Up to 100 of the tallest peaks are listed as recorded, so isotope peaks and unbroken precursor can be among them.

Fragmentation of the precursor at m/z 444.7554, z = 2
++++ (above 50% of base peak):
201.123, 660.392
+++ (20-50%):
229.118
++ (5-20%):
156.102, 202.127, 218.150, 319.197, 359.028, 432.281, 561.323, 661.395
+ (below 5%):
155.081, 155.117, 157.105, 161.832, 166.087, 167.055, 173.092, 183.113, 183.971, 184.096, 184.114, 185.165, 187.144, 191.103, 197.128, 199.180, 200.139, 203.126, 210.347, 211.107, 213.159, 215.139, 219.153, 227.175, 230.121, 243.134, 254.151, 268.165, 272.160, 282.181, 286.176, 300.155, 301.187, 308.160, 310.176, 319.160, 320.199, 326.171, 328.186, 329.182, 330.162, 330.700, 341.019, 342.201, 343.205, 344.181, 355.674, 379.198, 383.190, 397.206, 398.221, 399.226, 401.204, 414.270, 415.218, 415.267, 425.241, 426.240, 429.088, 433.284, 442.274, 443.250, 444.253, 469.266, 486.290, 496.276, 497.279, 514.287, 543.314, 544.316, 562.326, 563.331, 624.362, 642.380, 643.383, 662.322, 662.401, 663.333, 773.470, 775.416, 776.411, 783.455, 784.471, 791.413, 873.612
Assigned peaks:
155.08: int TA-H2O
173.09: int TA
185.17: int IV-CO
187.14: int LT-CO
197.13: int LT-H2O
200.14: y2-H2O
201.12: a2
202.13: a2 isotope
211.11: b2-H2O
213.16: int IV
215.14: int LT
218.15: y2
219.15: y2 isotope
229.12: b2
230.12: b2 isotope
243.13: int EL
268.17: int LTA-H2O
272.16: y5-H2O 2+
286.18: int LTA
301.19: y3-H2O
310.18: b3-H2O
319.20: y3
320.20: y3 isotope
326.17: int ELT-H2O
328.19: b3
330.70: y6 2+
342.20: int IVE
343.21: int IVE isotope
344.18: int ELT
414.27: y4-H2O
415.22: int ELTA
432.28: y4
433.28: y4 isotope
443.25: int VELT
444.25: int VELT isotope
543.31: y5-H2O
544.32: y5-H2O isotope
561.32: y5
562.33: y5 isotope
563.33: y5 2nd isotope
642.38: y6-H2O
643.38: y6-H2O isotope
660.39: y6
661.40: y6 isotope
662.40: y6 2nd isotope
773.47: y7
Best match: DIVELTAK (99%)
Calculated mass: 887.4964 Da | Share of listed intensity explained: 86% | Protein: RNA-binding protein KhpA (khpA, O66524) | Taxon: Aquifex aeolicus | Observed mass: 887.496 Da

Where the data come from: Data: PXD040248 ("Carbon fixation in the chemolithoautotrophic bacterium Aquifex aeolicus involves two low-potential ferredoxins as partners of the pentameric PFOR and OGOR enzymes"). Sample organism: Aquifex aeolicus. The sample: strain: VF5; material: cells; medium: SME mineral medium with thiosulfate under H2/CO2; time: late exponential phase; extract: total protein extract (5% SDS), S-Trap digestion. Peptides were generated by digestion with trypsin. Fragmentation by HCD; spectra measured on Q Exactive.